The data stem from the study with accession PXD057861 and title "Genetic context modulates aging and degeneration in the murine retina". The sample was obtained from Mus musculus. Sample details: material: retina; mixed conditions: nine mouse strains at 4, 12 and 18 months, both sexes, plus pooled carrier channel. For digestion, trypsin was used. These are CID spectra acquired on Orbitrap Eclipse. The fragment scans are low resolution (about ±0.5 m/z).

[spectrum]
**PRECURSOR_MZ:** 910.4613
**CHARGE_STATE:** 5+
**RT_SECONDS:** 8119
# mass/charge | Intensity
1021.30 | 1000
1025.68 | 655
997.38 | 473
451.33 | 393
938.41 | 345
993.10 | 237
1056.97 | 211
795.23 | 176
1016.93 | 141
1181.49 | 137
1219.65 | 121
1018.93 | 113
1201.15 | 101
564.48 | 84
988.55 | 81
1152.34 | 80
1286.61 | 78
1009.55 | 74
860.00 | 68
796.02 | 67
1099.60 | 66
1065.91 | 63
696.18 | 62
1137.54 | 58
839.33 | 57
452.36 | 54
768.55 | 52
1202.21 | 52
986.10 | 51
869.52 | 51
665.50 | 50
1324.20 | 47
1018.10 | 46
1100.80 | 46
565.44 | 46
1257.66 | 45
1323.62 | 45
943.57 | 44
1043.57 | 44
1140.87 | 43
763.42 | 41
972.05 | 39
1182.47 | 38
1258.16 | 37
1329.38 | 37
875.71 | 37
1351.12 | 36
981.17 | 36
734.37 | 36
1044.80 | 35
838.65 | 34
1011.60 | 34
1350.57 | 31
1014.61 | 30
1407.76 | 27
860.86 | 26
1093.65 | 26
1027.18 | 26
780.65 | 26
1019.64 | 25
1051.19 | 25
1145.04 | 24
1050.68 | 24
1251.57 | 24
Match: [+304.2071]-MVDEDQDEEEEK[+304.2071]DSILGQLQNLQNMDLDTIK[+304.2071]
Reliability: very likely
Elemental formula: C173[13C]21H318N42[15N]6O71S2
Calculated mass: 4547.2717 Da
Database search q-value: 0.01
Source protein: Complexin-4 (Cplx4, Q80WM3)
Species: Mus musculus
Stretches of unproven order: M1-D7, E8-I15, L16-L27
Fragment assignments: 451.33 -> y1; 564.48 -> y2; 665.50 -> y3; 780.65 -> y4; 1137.54 -> b7; 1201.15 -> b15^2; 452.36 -> y1 M+1